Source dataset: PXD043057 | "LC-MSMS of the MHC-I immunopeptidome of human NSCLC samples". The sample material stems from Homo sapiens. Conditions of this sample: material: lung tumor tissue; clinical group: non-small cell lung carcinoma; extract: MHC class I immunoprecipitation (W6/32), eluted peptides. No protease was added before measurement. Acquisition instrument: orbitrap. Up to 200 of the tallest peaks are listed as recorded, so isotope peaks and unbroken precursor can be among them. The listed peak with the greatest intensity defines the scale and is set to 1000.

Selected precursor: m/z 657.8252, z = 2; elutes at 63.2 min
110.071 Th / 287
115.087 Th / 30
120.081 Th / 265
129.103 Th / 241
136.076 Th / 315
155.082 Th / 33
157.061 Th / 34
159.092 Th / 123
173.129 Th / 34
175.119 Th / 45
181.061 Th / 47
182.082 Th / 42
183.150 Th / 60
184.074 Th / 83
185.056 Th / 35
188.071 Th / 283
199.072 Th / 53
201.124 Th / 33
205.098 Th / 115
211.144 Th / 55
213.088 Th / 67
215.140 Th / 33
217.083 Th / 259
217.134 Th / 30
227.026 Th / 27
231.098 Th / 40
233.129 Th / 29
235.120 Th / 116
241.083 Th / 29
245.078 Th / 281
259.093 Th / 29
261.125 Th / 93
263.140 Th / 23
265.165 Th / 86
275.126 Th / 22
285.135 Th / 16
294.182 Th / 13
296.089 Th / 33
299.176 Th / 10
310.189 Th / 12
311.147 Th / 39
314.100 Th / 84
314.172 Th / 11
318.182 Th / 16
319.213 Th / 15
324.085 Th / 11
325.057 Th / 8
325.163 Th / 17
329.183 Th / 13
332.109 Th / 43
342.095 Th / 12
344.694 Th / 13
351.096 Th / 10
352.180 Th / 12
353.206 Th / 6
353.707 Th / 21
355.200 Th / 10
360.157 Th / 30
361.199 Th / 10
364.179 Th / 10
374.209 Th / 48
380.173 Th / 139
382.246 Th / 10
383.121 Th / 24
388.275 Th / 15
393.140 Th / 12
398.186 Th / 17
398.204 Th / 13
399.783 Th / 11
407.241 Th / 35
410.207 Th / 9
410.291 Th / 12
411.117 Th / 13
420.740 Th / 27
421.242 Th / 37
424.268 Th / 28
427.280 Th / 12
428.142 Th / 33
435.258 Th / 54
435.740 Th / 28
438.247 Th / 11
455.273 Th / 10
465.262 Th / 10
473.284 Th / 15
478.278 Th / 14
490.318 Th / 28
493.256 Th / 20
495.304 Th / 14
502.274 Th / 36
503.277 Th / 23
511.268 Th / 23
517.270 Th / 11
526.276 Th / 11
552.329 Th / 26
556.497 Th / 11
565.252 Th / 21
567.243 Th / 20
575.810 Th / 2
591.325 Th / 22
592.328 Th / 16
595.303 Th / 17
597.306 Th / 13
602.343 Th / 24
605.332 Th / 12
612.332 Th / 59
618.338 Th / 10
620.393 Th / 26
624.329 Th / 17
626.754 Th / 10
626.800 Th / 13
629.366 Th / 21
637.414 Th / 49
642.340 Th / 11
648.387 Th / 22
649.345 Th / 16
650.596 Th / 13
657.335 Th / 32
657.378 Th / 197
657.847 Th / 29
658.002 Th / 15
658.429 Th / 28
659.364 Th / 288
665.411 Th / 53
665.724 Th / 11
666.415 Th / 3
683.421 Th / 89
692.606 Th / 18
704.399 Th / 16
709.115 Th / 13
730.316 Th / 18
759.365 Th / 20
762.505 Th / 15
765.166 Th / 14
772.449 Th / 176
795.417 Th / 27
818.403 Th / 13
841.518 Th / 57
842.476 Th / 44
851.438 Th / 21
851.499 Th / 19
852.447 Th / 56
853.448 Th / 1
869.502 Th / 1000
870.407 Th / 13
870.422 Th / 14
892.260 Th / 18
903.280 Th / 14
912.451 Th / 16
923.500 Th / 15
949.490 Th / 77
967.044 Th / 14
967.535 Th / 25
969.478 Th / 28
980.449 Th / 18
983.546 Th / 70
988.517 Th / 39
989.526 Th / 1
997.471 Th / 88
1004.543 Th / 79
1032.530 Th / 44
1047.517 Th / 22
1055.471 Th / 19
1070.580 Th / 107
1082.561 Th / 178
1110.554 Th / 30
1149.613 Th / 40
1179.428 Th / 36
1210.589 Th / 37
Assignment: DESNPLGRAGIW
Conf.: secure, 99%
Chemical formula: C57H87N17O19; Theoretical neutral mass: 1313.6364 Da; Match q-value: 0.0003; Order not shown by the fragments: D1-E2, L6-G7, R8-G10
Annotated peaks:
imm W: 159.092
y1+: 205.098
a2+: 217.083
b2+: 245.078
b3-H2O+: 314.100
y2+: 318.182
b3+: 332.109
PLGR internal: 424.268
b4-H2O+: 428.142
y8++: 435.258
PLGRA internal: 495.304
PLGRAG internal: 552.329
y5+: 602.343
y6-NH3+: 642.340
y7+: 772.449
y8+: 869.502
a10+: 969.478
b10-NH3+: 980.449
y9+: 983.546
b10+: 997.471
y10+: 1070.580
a11+: 1082.561
b11+: 1110.554